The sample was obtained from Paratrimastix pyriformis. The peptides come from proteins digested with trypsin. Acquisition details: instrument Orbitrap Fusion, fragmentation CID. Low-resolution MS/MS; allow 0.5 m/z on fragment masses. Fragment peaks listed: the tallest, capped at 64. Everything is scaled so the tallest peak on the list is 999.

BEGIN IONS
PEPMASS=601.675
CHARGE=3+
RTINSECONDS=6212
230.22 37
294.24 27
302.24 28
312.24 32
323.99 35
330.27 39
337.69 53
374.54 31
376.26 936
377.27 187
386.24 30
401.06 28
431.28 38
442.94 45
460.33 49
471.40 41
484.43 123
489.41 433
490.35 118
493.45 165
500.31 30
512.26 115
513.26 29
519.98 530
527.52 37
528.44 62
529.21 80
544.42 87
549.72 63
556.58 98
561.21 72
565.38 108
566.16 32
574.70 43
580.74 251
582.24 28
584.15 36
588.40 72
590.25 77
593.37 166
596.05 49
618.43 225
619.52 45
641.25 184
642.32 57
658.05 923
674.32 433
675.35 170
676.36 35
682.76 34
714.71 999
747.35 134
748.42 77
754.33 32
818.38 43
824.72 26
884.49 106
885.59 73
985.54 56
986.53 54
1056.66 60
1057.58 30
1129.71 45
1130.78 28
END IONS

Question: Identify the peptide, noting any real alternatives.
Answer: [TMT6plex]-GNC[Carbamidomethyl]IPLTAEELK[TMT6plex]
Estimated confidence: 0.99

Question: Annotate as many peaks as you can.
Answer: 376.26: y1+, 377.27: y1+ isotope, 442.94: b6++, 460.33: y6++, 484.43: b7-H2O++, 489.41: y2+, 490.35: y2+ isotope, 493.45: b7++, 519.98: b8-H2O++, 561.21: b3+, 565.38: y8++, 593.37: b9++, 618.43: y3+, 619.52: y3+ isotope, 658.05: b10++, 674.32: b4+, 675.35: b4+ isotope, 714.71: b11++, 747.35: y4+, 748.42: y4+ isotope, 754.33: b5-NH3+, 818.38: y5+, 884.49: b6+, 885.59: b6+ isotope, 985.54: b7+, 1056.66: b8+, 1057.58: b8+ isotope, 1129.71: y8+, 1130.78: y8+ isotope

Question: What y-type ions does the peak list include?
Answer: y1, y2, y3, y4, y5, y6 and y8.